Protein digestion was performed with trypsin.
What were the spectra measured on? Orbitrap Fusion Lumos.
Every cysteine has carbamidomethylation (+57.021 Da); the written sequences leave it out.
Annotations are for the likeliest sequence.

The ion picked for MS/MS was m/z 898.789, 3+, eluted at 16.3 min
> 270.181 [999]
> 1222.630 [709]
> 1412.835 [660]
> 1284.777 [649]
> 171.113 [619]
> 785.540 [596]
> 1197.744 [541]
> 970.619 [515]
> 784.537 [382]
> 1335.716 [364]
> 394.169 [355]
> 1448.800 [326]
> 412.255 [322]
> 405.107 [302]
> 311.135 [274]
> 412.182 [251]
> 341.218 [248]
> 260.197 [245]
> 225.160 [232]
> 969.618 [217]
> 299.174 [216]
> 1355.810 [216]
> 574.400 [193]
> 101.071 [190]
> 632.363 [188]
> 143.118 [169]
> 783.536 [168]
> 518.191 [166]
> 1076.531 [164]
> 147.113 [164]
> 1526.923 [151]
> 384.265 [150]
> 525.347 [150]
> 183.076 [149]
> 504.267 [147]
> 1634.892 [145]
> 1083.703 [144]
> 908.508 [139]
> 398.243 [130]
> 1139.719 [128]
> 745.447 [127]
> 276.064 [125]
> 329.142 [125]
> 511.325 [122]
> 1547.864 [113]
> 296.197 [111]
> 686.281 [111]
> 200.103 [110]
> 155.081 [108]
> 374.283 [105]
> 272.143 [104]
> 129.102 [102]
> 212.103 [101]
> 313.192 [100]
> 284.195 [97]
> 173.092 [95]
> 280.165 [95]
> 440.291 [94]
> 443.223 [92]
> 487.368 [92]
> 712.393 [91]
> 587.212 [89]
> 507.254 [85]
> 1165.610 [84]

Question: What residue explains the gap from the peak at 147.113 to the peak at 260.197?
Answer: Here the gap is 113.084, a match for leucine or isoleucine (L/I) with its residue mass of 113.084.

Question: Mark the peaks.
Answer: y1 at 147.113, y2 at 260.197, y4 at 504.267, y5 at 632.363, y6 at 745.447, y7 at 908.508, y9 at 1165.610, y10 at 1222.630, y11 at 1335.716, y12 at 1448.800, y13 at 1547.864, y14 at 1634.892, b3 at 329.142, y1-18 at 129.102, b2-18 at 183.076, b3-18 at 311.135, b4-18 at 412.182, b6-17 at 686.281, a2 at 173.092, int. LIG at 284.195, int. CDE at 405.107, int. LCDE at 518.191, imm. Q at 101.071

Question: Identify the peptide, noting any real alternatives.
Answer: EAQTLCDELSVLIGEQYLKDELK - very high

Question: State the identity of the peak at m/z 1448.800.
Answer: The peak at m/z 1448.800 is assigned to y12, which represents the last 12 residues (LIGEQYLKDELK), charge 1+.

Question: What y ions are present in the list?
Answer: y1, y2, y4, y5, y6, y7, y9, y10, y11, y12, y13 and y14.

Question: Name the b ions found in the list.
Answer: b3.